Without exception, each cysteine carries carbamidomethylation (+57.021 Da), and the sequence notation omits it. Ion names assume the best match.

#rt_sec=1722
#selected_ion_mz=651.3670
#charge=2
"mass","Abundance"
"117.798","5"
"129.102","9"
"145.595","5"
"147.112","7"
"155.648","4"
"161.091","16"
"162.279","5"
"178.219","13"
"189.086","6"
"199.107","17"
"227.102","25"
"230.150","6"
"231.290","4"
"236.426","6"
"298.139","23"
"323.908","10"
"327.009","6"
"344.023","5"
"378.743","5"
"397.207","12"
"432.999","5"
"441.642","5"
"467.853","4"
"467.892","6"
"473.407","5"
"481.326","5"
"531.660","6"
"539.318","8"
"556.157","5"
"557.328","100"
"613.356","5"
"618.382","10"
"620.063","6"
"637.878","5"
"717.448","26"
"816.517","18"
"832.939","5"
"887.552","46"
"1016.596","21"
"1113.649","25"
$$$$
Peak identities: [(129.102, "y(1)-H2O"), (147.112, "y(1)"), (161.091, "a(2)"), (189.086, "b(2)"), (199.107, "internal-PE-CO"), (227.102, "internal-PE"), (230.150, "internal-TK"), (298.139, "internal-PEA"), (397.207, "internal-PEAV"), (557.328, "y(10)++"), (618.382, "y(5)"), (717.448, "y(6)"), (816.517, "y(7)"), (887.552, "y(8)"), (1016.596, "y(9)"), (1113.649, "y(10)")]
Plausible peptides:
* TSPEAVVELTKK [0.99]
Modified residues: none; Elemental formula: C57H100N14O20; Monoisotopic mass: 1300.7238 Da; Precursor mass error: -3.4 ppm; Cleavages seen: 7 of 11; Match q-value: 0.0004; Protein match: Candidate bifunctional family GT51 beta-glycosyltransferase/PBP transpeptidase (Candidate murein polymerase) Glycosyltransferase family 51 (Fjoh_0889, A5FLJ8); Protein positions: 537-548; Organism: Flavobacterium johnsoniae; Order taken from the database: T1-S2, E8-K11

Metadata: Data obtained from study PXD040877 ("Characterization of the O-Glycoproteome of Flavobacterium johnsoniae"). Origin (species): Flavobacterium johnsoniae UW101. Conditions of this sample: strain: UW101; extract: SDS-PAGE gel bands, trypsin digest. enzyme=trypsin. Recorded on Orbitrap Fusion Lumos.